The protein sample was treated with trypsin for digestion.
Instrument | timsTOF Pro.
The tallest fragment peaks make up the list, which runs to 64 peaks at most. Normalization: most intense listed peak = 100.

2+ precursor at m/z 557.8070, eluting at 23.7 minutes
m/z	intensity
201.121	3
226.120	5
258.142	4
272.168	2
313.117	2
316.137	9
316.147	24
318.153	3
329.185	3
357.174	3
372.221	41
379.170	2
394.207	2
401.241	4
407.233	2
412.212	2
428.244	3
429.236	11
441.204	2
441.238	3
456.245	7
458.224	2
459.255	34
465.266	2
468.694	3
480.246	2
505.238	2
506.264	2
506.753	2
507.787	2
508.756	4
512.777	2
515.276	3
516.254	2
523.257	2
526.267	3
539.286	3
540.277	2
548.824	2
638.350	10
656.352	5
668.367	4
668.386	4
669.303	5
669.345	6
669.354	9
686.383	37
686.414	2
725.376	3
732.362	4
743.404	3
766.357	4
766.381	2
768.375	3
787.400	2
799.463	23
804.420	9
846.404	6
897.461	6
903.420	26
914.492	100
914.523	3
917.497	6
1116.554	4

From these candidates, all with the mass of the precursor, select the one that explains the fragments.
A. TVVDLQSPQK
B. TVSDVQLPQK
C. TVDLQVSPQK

C
Matching b and y ions: 6 for A, 4 for B and 10 for C.

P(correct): 99%
Peak identities:
914.492	y8
372.221	y3
686.383	y6
459.255	y4
316.147	b3
799.463	y7
429.236	b4
638.350	b6-H2O
669.354	y6-NH3
456.245	int(VDLQ)
897.461	y8-NH3
226.120	int(PQ)
656.352	b6
401.241	a4
258.142	y2-NH3
668.367	y6-H2O
201.121	b2
539.286	b5-H2O
743.404	b7
441.238	y4-H2O
725.376	b7-H2O
357.174	int(DLQ)
540.277	b5-NH3